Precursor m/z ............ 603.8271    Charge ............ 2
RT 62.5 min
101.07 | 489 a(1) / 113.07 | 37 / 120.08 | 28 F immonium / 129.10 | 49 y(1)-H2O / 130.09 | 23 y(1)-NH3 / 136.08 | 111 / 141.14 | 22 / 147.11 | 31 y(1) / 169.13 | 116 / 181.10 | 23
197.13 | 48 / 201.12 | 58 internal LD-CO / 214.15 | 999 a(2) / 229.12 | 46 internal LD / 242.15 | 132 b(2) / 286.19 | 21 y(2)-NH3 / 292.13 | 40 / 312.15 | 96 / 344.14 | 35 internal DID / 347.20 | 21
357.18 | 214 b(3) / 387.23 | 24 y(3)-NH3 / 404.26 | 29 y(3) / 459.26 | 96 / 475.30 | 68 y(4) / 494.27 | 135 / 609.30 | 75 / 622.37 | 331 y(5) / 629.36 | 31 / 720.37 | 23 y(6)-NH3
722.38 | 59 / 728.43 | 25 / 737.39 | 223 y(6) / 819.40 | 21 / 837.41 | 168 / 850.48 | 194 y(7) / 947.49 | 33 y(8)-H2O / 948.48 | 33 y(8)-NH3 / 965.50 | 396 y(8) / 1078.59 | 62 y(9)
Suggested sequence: (cam)-ALDIDFATRK 0.80
Neutral mass: 1205.640 Da

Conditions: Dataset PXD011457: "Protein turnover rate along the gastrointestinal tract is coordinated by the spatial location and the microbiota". The sample derives from Mus musculus. The protein sample was treated with trypsin for digestion. Note that fragmentation was by HCD.